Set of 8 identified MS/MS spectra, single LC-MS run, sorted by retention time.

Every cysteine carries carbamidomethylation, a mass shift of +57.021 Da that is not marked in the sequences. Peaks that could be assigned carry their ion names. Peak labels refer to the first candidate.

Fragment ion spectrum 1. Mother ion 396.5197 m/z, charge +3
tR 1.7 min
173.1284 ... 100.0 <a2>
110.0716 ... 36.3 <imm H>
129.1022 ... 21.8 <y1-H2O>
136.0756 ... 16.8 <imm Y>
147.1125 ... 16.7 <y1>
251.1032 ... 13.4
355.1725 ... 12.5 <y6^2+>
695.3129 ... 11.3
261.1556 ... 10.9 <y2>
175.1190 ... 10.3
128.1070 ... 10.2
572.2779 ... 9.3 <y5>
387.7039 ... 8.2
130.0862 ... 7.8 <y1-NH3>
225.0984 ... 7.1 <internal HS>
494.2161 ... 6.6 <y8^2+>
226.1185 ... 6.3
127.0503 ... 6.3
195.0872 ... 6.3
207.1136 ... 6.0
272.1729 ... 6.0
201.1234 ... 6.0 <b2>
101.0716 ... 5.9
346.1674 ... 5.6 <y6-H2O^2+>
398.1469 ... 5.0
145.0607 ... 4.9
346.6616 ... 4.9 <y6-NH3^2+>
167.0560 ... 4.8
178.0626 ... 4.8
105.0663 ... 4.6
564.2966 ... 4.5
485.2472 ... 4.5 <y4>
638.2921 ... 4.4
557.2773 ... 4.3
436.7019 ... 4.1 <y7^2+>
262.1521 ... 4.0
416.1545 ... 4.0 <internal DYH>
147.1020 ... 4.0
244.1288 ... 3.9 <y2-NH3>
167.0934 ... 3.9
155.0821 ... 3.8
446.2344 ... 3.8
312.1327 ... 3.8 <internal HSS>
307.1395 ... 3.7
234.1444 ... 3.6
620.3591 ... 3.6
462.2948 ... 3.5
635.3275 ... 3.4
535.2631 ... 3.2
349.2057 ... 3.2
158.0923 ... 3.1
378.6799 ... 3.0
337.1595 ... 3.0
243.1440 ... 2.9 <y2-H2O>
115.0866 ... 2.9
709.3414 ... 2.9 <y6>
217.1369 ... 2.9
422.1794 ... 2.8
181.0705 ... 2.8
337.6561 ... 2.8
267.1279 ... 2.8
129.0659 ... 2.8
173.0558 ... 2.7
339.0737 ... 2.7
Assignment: SIDYHSSHNK
Chance of being right: 99%
Other contenders: none in contention
Bond coverage: 7 of 9

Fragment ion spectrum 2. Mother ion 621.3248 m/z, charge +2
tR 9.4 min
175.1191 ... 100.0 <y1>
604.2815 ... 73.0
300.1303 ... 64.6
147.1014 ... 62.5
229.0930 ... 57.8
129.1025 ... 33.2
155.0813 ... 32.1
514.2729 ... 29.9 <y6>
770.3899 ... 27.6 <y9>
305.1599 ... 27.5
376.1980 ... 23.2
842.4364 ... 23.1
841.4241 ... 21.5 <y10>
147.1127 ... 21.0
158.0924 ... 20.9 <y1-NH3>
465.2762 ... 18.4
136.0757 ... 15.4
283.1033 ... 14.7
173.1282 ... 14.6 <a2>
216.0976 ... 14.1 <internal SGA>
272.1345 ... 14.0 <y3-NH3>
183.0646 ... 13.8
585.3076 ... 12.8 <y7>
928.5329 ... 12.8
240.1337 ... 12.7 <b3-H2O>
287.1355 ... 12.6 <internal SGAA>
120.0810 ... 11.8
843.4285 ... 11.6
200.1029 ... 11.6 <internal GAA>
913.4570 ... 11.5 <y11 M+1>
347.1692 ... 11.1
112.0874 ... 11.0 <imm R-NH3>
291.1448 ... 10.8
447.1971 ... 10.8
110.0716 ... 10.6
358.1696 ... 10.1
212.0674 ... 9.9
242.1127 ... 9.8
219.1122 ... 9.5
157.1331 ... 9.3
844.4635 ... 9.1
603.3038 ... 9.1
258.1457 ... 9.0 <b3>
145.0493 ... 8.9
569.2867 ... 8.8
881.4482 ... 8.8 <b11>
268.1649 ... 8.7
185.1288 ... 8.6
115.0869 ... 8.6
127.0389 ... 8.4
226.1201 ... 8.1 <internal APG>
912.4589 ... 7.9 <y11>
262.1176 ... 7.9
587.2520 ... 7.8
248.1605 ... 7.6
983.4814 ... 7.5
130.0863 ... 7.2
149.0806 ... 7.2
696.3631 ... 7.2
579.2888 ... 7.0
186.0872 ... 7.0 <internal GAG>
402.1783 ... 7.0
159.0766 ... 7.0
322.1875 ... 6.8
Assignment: LSGAAAGQAPGAGGR picked at isotope +1
Chance of being right: 99%
Other contenders: none in contention
Bond coverage: 8 of 14

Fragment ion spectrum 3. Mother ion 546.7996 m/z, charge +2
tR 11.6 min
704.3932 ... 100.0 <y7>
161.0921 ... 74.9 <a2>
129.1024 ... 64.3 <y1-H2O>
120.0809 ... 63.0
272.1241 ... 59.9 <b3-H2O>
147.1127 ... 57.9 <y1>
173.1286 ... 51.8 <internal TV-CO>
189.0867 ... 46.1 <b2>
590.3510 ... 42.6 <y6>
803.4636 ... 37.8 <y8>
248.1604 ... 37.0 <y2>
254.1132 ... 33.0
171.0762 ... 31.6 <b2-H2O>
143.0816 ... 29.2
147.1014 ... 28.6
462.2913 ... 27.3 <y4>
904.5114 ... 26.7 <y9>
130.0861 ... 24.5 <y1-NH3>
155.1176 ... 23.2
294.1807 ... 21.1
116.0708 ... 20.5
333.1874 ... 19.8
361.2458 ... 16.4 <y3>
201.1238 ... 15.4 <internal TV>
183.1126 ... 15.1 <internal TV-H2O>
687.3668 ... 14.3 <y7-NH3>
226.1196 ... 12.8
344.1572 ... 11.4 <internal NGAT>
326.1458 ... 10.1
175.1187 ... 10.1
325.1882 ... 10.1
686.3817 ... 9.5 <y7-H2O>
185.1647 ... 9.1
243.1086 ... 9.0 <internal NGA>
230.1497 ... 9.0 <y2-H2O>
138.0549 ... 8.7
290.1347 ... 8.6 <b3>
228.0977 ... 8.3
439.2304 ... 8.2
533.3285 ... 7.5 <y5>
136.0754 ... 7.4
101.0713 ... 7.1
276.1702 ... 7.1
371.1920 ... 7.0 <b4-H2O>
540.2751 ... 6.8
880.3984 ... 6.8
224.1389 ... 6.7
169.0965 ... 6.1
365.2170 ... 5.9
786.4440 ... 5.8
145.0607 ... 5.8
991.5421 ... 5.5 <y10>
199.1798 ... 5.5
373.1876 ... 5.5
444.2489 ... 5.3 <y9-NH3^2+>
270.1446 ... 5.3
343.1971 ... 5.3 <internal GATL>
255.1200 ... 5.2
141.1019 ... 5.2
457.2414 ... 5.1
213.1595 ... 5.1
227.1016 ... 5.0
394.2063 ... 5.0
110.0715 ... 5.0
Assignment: TSTVNGATLTK
Chance of being right: 99%
Other contenders: none in contention
Bond coverage: 10 of 10

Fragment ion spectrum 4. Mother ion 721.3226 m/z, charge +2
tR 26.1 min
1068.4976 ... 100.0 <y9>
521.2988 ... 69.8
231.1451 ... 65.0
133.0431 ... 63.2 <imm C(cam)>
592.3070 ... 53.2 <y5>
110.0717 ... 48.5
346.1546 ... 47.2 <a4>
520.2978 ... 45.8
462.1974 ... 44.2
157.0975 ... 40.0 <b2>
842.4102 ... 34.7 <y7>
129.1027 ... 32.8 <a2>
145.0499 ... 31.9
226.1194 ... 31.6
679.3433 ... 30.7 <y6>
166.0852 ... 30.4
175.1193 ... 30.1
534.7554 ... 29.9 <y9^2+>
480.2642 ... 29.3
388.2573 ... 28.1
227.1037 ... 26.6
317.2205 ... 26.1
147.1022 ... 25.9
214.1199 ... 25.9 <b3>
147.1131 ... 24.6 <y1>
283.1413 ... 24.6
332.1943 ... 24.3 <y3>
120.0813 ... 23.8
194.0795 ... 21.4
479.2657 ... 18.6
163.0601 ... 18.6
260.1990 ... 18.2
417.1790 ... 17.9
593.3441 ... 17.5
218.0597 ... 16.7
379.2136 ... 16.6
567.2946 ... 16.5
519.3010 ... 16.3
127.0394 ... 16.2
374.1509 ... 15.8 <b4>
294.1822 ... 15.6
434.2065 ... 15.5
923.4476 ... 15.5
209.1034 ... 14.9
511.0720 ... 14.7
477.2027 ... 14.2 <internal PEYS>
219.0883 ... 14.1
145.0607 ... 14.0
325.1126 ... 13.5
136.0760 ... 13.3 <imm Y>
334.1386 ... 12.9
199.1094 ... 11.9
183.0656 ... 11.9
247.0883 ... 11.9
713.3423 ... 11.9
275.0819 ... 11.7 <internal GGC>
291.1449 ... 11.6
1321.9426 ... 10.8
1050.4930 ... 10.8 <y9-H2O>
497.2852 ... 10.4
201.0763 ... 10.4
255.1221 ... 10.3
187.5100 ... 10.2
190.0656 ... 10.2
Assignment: VGGCPEYSPYGQK
Chance of being right: 99%
Other contenders: none in contention
Bond coverage: 8 of 12

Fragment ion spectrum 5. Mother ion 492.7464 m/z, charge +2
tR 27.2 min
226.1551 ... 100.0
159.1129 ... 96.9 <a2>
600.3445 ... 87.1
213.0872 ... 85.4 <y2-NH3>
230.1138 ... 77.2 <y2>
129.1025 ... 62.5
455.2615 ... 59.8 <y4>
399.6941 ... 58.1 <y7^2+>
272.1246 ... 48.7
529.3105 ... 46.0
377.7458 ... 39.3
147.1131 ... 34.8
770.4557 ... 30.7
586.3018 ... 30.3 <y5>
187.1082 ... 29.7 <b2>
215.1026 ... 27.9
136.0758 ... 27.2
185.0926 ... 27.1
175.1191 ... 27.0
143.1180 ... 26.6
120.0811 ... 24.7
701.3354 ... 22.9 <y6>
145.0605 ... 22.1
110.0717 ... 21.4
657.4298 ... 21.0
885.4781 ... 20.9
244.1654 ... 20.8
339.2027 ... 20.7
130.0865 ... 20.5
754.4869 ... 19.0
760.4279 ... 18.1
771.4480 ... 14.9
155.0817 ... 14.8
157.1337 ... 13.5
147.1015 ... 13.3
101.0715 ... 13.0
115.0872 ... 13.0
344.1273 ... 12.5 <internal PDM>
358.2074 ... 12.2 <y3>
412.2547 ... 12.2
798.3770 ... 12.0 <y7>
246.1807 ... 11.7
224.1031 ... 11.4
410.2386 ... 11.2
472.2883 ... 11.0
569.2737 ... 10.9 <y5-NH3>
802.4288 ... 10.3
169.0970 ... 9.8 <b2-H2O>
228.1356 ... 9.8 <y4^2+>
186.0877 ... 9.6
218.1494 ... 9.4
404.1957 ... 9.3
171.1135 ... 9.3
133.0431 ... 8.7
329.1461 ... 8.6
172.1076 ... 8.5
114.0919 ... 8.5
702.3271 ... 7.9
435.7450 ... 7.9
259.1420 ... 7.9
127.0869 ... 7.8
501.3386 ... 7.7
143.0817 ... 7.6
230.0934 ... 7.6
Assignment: SVPDMPKPN
Chance of being right: 99%
Other contenders: none in contention
Bond coverage: 6 of 8

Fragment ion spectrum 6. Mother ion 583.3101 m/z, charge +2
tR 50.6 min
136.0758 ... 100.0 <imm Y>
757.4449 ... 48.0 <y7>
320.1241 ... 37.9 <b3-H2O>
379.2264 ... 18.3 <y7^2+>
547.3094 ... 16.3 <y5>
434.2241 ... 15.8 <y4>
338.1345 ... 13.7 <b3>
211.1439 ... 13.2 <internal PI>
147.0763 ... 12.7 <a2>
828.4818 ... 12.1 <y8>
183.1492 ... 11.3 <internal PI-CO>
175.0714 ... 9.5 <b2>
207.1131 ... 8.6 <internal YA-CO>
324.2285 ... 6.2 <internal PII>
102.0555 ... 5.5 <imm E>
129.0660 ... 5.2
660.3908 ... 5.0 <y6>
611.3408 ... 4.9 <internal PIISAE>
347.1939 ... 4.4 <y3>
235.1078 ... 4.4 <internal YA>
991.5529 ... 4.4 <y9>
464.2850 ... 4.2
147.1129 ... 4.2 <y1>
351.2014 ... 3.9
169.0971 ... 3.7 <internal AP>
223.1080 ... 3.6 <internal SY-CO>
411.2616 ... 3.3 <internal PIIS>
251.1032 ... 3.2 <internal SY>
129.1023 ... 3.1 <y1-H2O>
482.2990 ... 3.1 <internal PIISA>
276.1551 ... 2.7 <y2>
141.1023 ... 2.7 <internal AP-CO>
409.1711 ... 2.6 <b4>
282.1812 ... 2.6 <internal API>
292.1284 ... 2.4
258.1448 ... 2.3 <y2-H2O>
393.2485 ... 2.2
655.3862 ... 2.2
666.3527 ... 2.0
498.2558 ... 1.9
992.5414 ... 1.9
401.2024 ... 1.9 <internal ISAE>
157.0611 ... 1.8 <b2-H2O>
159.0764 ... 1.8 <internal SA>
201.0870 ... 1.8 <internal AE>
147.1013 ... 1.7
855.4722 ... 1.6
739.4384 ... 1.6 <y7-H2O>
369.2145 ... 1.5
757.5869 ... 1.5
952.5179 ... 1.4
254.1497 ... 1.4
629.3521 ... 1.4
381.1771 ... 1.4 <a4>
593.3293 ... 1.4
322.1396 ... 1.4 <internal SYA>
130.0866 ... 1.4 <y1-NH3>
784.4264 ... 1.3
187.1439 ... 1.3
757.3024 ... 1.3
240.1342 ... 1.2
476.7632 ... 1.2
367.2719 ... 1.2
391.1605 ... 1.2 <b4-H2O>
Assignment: SSYAPIISAEK
Chance of being right: 99%
Other contenders: none in contention
Bond coverage: 9 of 10

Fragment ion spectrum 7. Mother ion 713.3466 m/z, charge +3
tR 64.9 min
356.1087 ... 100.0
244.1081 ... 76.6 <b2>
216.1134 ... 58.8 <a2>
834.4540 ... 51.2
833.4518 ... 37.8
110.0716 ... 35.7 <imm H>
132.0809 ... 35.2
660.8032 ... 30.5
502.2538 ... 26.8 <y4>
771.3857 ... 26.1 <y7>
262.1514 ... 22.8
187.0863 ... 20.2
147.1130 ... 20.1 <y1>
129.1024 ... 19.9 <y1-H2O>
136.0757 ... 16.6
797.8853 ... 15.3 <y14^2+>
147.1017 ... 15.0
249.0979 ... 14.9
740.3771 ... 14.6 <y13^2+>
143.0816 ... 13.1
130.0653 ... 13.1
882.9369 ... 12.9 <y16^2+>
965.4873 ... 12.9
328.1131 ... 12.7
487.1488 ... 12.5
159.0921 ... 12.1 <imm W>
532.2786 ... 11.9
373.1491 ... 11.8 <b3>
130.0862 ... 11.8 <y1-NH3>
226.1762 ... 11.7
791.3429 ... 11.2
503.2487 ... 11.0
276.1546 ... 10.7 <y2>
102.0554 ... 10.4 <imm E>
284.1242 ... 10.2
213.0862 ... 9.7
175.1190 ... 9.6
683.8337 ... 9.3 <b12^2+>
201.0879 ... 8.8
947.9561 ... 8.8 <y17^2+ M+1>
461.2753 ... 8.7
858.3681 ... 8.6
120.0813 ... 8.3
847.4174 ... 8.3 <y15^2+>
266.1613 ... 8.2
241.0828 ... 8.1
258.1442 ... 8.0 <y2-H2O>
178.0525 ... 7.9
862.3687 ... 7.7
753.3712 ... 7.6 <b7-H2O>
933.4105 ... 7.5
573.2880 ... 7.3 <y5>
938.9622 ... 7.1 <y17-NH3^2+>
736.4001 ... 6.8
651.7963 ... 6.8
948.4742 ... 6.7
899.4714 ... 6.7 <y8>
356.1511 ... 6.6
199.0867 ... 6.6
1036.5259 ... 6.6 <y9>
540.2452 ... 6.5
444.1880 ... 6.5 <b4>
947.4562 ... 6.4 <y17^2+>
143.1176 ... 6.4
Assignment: GWEAVDLTNDHKPTAPEEK picked at isotope +1
Chance of being right: 99%
Other contenders: none in contention
Bond coverage: 12 of 18

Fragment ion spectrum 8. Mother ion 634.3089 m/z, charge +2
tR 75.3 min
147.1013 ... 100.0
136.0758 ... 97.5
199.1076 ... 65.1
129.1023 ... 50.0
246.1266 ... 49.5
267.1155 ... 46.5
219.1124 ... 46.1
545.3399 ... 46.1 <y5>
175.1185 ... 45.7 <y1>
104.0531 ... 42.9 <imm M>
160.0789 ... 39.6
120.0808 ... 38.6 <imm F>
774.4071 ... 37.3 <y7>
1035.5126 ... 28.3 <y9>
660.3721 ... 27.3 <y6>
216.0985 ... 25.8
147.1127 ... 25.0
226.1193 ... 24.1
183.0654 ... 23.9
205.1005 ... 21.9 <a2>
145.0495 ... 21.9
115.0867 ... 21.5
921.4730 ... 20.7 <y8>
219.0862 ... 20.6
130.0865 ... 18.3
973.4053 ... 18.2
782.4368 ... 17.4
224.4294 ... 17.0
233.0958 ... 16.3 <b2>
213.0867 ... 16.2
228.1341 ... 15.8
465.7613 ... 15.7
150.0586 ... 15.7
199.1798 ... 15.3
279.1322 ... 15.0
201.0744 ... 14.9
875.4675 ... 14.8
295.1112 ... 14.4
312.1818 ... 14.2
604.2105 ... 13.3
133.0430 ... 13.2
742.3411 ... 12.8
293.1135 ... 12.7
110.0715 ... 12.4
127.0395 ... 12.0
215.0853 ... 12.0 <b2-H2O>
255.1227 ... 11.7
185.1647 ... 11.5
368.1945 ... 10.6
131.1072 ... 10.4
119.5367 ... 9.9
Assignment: MTNFNN(+0.98)GSLLR
Chance of being right: 99%
Other contenders: none in contention
Bond coverage: 6 of 10

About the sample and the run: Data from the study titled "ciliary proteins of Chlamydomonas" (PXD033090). This sample is of Chlamydomonas reinhardtii origin. Cilia isolated by pH shock deciliation and sucrose gradient; RIPA lysis, acetone precipitation, reduction/alkylation, trypsin digestion in SDC; nano-LC C18 (EASY-nLC1200) on Q Exactive HF-X, DDA top 20 HCD; label-free quantification. Recorded for this sample: strain: 21gr (CC-1690, mt+); genotype: wild type; material: cilia. The protease here was trypsin. Ion dissociation was performed by HCD.